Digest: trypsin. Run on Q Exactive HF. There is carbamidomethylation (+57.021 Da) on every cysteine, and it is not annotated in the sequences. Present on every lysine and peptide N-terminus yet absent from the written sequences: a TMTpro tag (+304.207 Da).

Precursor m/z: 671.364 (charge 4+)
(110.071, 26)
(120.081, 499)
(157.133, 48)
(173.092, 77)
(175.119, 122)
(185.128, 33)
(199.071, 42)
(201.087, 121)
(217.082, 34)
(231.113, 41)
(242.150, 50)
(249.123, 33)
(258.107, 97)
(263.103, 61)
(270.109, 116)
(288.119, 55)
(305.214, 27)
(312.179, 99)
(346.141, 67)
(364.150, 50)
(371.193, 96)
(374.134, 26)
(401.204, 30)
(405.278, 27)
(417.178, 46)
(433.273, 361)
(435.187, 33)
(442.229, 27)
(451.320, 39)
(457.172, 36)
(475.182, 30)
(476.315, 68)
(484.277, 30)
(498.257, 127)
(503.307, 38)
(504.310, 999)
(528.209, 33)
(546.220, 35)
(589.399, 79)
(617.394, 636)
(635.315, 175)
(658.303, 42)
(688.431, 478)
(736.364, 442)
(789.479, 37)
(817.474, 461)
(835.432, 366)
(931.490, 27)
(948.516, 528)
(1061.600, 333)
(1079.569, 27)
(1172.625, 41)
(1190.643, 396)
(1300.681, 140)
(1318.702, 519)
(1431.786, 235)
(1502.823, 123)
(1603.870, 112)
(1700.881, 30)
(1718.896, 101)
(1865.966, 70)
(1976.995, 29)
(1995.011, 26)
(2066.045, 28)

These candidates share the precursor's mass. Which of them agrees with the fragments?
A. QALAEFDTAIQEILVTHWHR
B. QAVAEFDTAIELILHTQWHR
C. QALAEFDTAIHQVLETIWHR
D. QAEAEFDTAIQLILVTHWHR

A (QALAEFDTAIQEILVTHWHR). b and y ions with a match: 23 for A, 5 for B, 17 for C and 10 for D.

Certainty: very strong, 99%
Fragment matches: 110.071 H immonium, 120.081 F immonium, 157.133 internal-AL-CO, 173.092 internal-TA, 175.119 y1, 185.128 internal-AL, 199.071 internal-DT-H2O, 201.087 internal-AE, 217.082 internal-DT, 242.150 internal-IQ, 258.107 internal-QE, 263.103 internal-FD, 270.109 internal-DTA-H2O, 288.119 internal-DTA, 305.214 tag ion, 312.179 y2, 346.141 internal-FDT-H2O, 364.150 internal-FDT, 371.193 internal-IQE, 401.204 internal-DTAI, 405.278 a1, 433.273 b1, 435.187 internal-FDTA, 442.229 internal-AIQE, 476.315 a2, 484.277 internal-IQEI, 498.257 y3, 504.310 b2, 589.399 a3, 617.394 b3, 635.315 y4, 688.431 b4, 736.364 y5, 789.479 a5, 817.474 b5, 835.432 y6, 931.490 y7-NH3, 948.516 y7, 1061.600 y8, 1079.569 b7, 1172.625 y9-H2O, 1190.643 y9, 1300.681 y10-H2O, 1318.702 y10, 1431.786 y11, 1502.823 y12, 1603.870 y13, 1700.881 y14-H2O, 1718.896 y14, 1865.966 y15, 1976.995 y16-H2O, 1995.011 y16, 2066.045 y17